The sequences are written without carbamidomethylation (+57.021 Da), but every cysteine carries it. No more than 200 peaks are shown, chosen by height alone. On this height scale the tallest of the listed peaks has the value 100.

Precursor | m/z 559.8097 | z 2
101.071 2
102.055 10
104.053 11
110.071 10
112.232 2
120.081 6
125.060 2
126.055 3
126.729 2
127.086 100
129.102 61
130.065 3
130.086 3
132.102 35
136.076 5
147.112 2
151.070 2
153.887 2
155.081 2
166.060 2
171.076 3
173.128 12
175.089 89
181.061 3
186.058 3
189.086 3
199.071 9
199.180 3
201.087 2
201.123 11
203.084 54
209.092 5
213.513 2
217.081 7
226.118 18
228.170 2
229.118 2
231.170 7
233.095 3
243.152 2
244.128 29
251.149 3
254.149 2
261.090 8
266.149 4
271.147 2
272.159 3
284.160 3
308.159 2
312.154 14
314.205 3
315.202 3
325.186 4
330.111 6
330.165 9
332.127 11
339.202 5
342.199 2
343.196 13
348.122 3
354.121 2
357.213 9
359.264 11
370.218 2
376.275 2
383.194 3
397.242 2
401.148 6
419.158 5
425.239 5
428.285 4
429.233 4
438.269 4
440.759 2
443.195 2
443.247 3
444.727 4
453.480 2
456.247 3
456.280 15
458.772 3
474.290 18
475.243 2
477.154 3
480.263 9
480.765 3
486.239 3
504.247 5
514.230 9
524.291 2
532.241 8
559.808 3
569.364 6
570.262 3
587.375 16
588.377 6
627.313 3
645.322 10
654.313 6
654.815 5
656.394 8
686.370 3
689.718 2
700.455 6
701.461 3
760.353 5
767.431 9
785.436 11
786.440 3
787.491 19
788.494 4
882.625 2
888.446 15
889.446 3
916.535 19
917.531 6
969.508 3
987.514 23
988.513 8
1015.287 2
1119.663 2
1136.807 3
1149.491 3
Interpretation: AMESLIDKVL 0.99
Monoisotopic mass: 1117.6053 Da
Share of listed intensity explained: 61%
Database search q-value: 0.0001
Protein match: Transaldolase (bma-tald-1, A0A0K0IZT0)
Location: 313-322
Residues the ladder does not order: none
Fragment matches: y1 132.102; y2 231.170; y3 359.264; y4 474.290; y5 587.375; y6 700.455; y7 787.491; y8 916.535; y8^2 458.772; y9^2 524.291; b2 203.084; b3 332.127; b4 419.158; b5 532.241; b6 645.322; b7 760.353; b8 888.446; b8^2 444.727; b9 987.514; y4-H2O 456.280; y5-H2O 569.364; b4-H2O 401.148; b5-H2O 514.230; b6-H2O 627.313; b9-H2O 969.508; a2 175.089; a5 504.247; parent^2 559.808; int SL-CO 173.128; int ES-CO 189.086; int ES-H2O 199.071; int SL 201.123; int ES 217.081; int KV 228.170; int ID 229.118; int ME-CO 233.095; int DK 244.128; int ME 261.090; int ESL-H2O 312.154; int SLI 314.205; int MES-H2O 330.111; int ESL 330.165; int LID 342.199; int DKV 343.196; int MES 348.122; int IDK 357.213; int SLID 429.233; int ESLI 443.247; E immonium 102.055; M immonium 104.053; y5+i 588.377; y6+i 701.461; y7+i 788.494; b8+i 889.446; y8+i 917.531; b9+i 988.513

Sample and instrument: The sample was prepared from Brugia malayi. Conditions of this sample: material: whole worms; time: adult male; treatment: PNGase F deglycosylation in 18O water; extract: total tryptic peptides (no enrichment). The digesting enzyme was trypsin. Tandem mass spectra were obtained on Q Exactive.